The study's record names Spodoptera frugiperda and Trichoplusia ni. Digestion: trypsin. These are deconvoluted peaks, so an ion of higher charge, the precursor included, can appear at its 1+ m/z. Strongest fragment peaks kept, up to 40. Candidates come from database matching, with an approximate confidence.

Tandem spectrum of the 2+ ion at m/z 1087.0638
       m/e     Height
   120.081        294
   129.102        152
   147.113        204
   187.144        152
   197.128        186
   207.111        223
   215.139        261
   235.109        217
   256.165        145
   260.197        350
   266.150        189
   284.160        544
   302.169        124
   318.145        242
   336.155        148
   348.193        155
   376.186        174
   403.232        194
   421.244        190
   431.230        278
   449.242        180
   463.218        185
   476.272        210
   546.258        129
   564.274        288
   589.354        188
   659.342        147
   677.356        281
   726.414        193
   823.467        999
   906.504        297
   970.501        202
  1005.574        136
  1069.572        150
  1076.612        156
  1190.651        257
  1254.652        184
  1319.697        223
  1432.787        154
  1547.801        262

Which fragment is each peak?
y1 (147.113), y2 (260.197), y4 (476.272), y5 (589.354), y6 (726.414), y7 (823.467), y8 (970.501), y9 (1069.572), y11 (1254.652), b2 (215.139), b3 (302.169), b4 (449.242), b6 (677.356), y1-H2O (129.102), y8-CH4SO (906.504), y9-CH4SO (1005.574), y10-CH4SO (1076.612), y11-CH4SO (1190.651), y12-CH4SO (1319.697), y13-CH4SO (1432.787), y14-CH4SO (1547.801), b2-H2O (197.128), b3-H2O (284.160), b4-H2O (431.230), b6-H2O (659.342), a2 (187.144), a4 (421.244), int. SF-CO (207.111), int. SF (235.109), int. TSF-H2O (318.145), int. TSF (336.155), int. SFL (348.193), int. FLD (376.186), int. SFLD (463.218), int. PHLTD (564.274), imm(F) (120.081)

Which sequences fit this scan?
LTSFLDLENAVM(ox)PHLTDLK (prob. 99%)

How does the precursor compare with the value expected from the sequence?
Calculated m/z: 1087.0641; error: -0.3 ppm.

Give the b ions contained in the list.
b2, b3, b4 and b6.

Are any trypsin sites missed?
Missed sites: 0.